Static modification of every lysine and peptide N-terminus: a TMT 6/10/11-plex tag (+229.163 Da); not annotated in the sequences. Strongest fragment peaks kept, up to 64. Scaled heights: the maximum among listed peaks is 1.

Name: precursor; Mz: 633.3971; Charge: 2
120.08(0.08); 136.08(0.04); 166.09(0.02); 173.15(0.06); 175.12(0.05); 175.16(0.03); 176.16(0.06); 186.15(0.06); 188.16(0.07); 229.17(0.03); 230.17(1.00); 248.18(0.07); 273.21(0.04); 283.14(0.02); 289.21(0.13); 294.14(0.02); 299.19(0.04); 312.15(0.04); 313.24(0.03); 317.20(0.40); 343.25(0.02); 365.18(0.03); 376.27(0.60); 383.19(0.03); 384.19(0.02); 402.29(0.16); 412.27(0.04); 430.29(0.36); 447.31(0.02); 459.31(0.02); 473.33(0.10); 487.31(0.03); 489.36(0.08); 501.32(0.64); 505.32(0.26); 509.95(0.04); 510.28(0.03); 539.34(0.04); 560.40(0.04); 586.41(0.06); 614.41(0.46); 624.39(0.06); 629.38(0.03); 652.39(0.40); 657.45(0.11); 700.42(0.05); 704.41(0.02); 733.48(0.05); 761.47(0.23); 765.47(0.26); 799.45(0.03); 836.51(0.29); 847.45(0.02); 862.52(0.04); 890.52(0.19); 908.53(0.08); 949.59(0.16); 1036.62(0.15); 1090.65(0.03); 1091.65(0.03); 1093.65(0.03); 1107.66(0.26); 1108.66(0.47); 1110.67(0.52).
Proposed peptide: SLALFEK
Assignment confidence: 0.99
Precursor error: -0.0 ppm | Explained intensity: 67% | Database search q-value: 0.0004 | Taxon: Drosophila melanogaster | Residues the ladder does not order: none
Ion assignments: 120.08 immonium F, 230.17 whole tag, 289.21 a1, 317.20 b1, 376.27 y1, 402.29 a2, 412.27 b2-H2O, 430.29 b2, 473.33 a3, 487.31 y2-H2O, 501.32 b3, 505.32 y2, 586.41 a4, 614.41 b4, 624.39 p-H2O 2+, 652.39 y3, 733.48 a5, 761.47 b5, 765.47 y4, 836.51 y5, 862.52 a6, 890.52 b6, 949.59 y6

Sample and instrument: The sample derives from Drosophila melanogaster. The sample: run type: fraction series; strain: w1118; material: thorax (skeletal muscle), male; mixed conditions: age 1 week and 8 weeks; fraction: 8. The digesting enzyme was trypsin. Acquired on Orbitrap Fusion with HCD.